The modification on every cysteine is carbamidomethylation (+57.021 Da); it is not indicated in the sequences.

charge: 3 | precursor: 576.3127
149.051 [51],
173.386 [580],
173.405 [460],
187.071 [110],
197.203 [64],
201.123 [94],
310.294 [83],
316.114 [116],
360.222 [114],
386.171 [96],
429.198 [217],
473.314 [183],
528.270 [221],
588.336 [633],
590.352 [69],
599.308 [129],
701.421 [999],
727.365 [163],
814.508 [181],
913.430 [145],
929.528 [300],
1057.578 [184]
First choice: ADELVAAGADILDIGGVK
Chance of being right: 0.99
Close rivals: none
Intensity explained: 71%; Backbone bonds with an ion: 13 of 17; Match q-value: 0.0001; Protein's organism: Ferrimicrobium acidiphilum; Neutral mass: 1725.916 Da; Order not fixed by the main ion series: A1-D2, G15-K18
Fragment matches: {"y7": 701.421, "y6": 588.336, "y9": 929.528, "b5": 528.270, "b4": 429.198, "y11": 1057.578, "y5": 473.314, "y8": 814.508, "b8": 727.365, "b10": 913.430, "b6": 599.308, "b3": 316.114, "y4": 360.222, "b2": 187.071}

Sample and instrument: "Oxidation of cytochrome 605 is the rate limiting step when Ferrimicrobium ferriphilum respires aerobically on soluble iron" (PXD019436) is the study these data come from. Sample from Ferrimicrobium acidiphilum DSM 19497. Conditions of this sample: run type: fraction series; strain: DSM 19497; material: cells; fraction: basic reverse phase fraction 10. Proteolysis: trypsin. Instrument: Orbitrap Fusion, HCD.